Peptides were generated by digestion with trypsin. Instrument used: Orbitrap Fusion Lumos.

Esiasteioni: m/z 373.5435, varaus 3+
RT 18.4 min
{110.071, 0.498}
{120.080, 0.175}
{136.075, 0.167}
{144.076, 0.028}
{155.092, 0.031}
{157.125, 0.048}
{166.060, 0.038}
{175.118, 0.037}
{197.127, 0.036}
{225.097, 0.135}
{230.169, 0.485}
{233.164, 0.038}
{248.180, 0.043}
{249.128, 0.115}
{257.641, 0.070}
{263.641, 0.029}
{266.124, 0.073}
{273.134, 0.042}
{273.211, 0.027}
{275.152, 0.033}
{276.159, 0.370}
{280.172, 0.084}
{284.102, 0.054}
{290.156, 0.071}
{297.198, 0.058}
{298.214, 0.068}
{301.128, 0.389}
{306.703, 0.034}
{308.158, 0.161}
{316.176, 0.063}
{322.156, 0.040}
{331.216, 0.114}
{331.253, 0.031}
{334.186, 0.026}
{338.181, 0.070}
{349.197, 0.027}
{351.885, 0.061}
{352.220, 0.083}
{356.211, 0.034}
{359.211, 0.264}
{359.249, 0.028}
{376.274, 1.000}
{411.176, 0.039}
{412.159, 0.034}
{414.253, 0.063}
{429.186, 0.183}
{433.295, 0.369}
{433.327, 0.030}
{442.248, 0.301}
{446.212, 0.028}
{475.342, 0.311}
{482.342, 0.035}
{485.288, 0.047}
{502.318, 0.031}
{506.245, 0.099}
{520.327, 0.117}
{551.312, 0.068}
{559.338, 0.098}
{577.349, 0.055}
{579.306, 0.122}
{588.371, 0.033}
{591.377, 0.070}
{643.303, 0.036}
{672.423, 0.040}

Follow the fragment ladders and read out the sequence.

With m/z 373.5435 and charge 3+, the precursor has a neutral mass of 1117.609 Da.

From a start of water plus a proton (19.018), the y ions read from the C-terminal end:
y1 376.274: +357.256 = K(+229.16)
y2 433.295: +57.021 = G
y3 520.327: +87.032 = S
y4 577.349: +57.022 = G
Remaining mass between the last y ion and MH+: 541.27 = a stretch that the mass alone does not identify

b ladder, read from the N-terminal end, beginning with a proton (1.007):
b2 301.128: +300.121 = possibly H + Y, or N + W
b3 429.186: +128.058 = Q

Given the precursor mass, the b ion at 429.186 and the y ion at 577.349 break bonds that are 113.09 apart: L/I

Reading, N- to C-terminus: <300.121>QLGSGK(+229.16) (unresolved stretches are given as masses). Leu and Ile weigh the same, so both are written L.

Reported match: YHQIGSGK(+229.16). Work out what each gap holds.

300.121: YH, 300.122 by calculation
Calculated mass 1117.608 Da; observed 1117.609 Da.

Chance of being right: 99%
Ions assigned:
* 376.274 = y1
* 110.071 = imm H
* 230.169 = tag ion
* 301.128 = b2
* 433.295 = y2
* 429.186 = b3
* 136.075 = imm Y
* 520.327 = y3
* 559.338 = y4-H2O
* 280.172 = y4-H2O++
* 266.124 = internal HQ
* 577.349 = y4
* 273.134 = a2
* 672.423 = y5-H2O
* 411.176 = b3-H2O
* 412.159 = b3-NH3
* 502.318 = y3-H2O
* 359.249 = y1-NH3